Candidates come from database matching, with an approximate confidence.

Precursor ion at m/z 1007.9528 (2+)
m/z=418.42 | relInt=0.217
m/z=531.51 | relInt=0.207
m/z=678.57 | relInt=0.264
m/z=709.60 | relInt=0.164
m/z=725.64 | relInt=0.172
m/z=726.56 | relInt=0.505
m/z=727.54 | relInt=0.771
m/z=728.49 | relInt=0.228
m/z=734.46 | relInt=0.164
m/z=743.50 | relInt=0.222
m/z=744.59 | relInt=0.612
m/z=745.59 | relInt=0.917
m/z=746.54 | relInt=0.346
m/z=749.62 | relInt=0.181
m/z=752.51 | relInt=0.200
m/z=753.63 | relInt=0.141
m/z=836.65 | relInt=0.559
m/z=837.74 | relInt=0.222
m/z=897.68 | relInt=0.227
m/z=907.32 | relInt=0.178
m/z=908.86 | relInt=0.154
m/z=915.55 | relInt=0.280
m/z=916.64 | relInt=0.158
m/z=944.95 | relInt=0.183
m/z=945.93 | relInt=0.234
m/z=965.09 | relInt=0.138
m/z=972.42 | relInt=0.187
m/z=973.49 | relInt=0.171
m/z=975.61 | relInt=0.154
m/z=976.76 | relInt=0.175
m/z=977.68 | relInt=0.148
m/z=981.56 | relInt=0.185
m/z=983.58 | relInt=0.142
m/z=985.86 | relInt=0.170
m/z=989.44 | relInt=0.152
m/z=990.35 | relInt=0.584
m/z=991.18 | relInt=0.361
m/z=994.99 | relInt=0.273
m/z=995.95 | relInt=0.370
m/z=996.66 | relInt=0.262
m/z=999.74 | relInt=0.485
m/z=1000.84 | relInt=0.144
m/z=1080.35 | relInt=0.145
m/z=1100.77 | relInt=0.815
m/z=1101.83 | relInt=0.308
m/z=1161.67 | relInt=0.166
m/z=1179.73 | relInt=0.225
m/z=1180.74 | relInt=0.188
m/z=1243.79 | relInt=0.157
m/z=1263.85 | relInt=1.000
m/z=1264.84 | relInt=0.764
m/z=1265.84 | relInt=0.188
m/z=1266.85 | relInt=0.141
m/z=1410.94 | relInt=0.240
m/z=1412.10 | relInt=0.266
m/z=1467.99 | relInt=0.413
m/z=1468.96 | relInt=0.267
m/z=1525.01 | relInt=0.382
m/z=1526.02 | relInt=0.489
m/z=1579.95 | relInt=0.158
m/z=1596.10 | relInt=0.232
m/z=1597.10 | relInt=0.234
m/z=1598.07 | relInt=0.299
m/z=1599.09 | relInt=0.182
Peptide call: DSGC(cam)AGGFYTYSAFITAAR, probability 99%
Elemental formula: C89H127N23O29S; Monoisotopic mass: 2013.8891 Da; Precursor mass error: +1.0 ppm; Intensity explained: 45%; Cleavages seen: 13 of 18; Residues whose order the peaks leave open: D1-S2, G3-C4, T16-R19
Fragment assignments: {"y(4)": 418.42, "y(5)": 531.51, "y(6)": 678.57, "b(8)-H2O": 734.46, "y(7)": 749.62, "b(8)": 752.51, "y(8)": 836.65, "y(8) isotope": 837.74, "y(17)^2+": 907.32, "b(9)": 915.55, "b(9) isotope": 916.64, "y(9)": 999.74, "y(9) isotope": 1000.84, "y(10)": 1100.77, "y(10) isotope": 1101.83, "b(11)-H2O": 1161.67, "b(11)": 1179.73, "b(11) isotope": 1180.74, "y(11)": 1263.85, "y(11) isotope": 1264.84, "y(12)": 1410.94, "y(13)": 1467.99, "y(13) isotope": 1468.96, "y(14)": 1525.01, "y(15)": 1596.10, "y(15) isotope": 1597.10}

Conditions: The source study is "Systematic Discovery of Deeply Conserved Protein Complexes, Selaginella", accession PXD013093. The sample analysed here came from Selaginella moellendorffii. Sample conditions: run type: fraction series; material: green tissue; extract: native protein extract, size exclusion chromatography; fraction: SEC fraction 30. Digested with trypsin. The experiment used Orbitrap Fusion Lumos as its mass spectrometer. MS2 resolution: low (0.5 m/z tolerance).